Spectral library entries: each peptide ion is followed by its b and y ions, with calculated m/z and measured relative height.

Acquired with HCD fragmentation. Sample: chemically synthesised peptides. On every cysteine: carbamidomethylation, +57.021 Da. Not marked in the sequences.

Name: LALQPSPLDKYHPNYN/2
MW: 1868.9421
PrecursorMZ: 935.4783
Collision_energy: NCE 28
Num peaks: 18
185.128 67 b2+
296.124 7 y2+
298.213 46 b3+
426.271 27 b4+
507.220 69 y4+
630.804 17 y10++
644.279 14 y5+
674.320 4 y11++
722.846 32 y12++
787.920 5 b14++
807.342 8 y6+
843.418 6 y14++
878.936 4 y15++
1226.678 4 b11+
1260.601 23 y10+
1347.633 9 y11+
1363.737 21 b12+
1444.686 100 y12+

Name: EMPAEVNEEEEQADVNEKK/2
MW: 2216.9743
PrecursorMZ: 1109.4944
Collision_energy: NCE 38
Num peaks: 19
147.113 7 y1+
261.090 51 b2+
275.208 68 y2+
404.250 11 y3+
429.180 8 b4+
518.293 97 y4+
558.223 12 b5+
617.362 100 y5+
657.291 10 b6+
732.389 62 y6+
803.426 65 y7+
931.484 38 y8+
979.453 8 y17++
1060.527 43 y9+
1189.570 46 y10+
1318.612 36 y11+
1447.655 29 y12+
1561.698 44 y13+
1660.766 11 y14+

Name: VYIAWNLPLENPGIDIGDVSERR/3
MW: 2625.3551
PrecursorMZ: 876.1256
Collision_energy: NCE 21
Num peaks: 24
175.119 1 y1+
263.139 23 b2+
323.685 1 y5++
376.223 17 b3+
409.709 1 y7++
447.260 15 b4+
466.251 1 y8++
523.765 1 y9++
633.340 8 b5+
646.363 1 y5+
657.344 2 y12++
714.365 3 y13++
747.382 8 b6+
778.887 2 y14++
835.429 2 y15++
860.466 15 b7+
883.955 100 y16++
931.496 1 y8+
940.497 19 y17++
997.519 31 y18++
1090.558 23 y19++
1126.077 17 y20++
1182.619 5 y21++
1264.151 1 y22++

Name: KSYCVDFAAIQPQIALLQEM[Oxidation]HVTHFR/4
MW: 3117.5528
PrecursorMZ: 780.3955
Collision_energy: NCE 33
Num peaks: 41
175.119 20 y1+
216.134 2 b2+
322.187 22 y2+
377.165 3 b6++
379.198 2 b3+
398.714 2 y6++
450.700 6 b7++
459.246 19 y3+
472.232 8 y7++
476.247 2 y11+++
486.218 17 b8++
521.737 8 b9++
536.753 3 y8++
539.228 6 b4+
560.294 43 y4+
578.279 2 b10++
600.783 6 y9++
612.658 27 y15+++
638.297 11 b5+
657.325 13 y10++
659.362 17 y5+
713.867 16 y11++
749.385 35 y12++
753.324 26 b6+
796.421 17 y6+
805.927 32 y13++
869.956 9 y14++
900.392 24 b7+
918.483 100 y15++
943.457 12 y7+
971.429 41 b8+
982.512 5 y16++
1042.466 95 b9+
1072.499 9 y8+
1155.550 24 b10+
1200.558 17 y9+
1283.609 12 b11+
1313.642 12 y10+
1426.726 7 y11+
1497.763 9 y12+
1610.847 2 y13+

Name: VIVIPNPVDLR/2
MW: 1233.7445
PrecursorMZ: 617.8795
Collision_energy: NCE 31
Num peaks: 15
175.119 2 y1+
213.160 49 b2+
288.203 16 y2+
300.179 1 y5++
312.228 43 b3+
357.201 1 y6++
403.230 1 y3+
405.727 12 y7++
425.312 3 b4+
462.269 3 y8++
599.351 9 y5+
713.394 3 y6+
810.447 100 y7+
923.531 14 y8+
1022.599 26 y9+

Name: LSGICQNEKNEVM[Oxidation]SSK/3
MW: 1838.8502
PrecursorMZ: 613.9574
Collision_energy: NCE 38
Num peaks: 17
147.113 59 y1+
201.123 70 b2+
234.145 65 y2+
258.145 61 b3+
321.177 100 y3+
468.212 88 y4+
469.734 13 y8++
567.281 34 y5+
655.306 12 y11++
696.323 27 y6+
735.322 81 y12++
791.864 17 y13++
810.366 43 y7+
820.374 26 y14++
863.890 42 y15++
938.461 32 y8+
1181.547 34 y10+

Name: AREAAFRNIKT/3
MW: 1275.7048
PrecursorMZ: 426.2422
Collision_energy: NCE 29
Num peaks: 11
120.066 37 y1+
228.146 2 b2+
248.160 3 y2+
357.188 3 b3+
401.720 15 b7++
428.225 6 b4+
458.741 71 b8++
499.262 8 b5+
515.283 50 b9++
579.331 100 b10++
646.331 2 b6+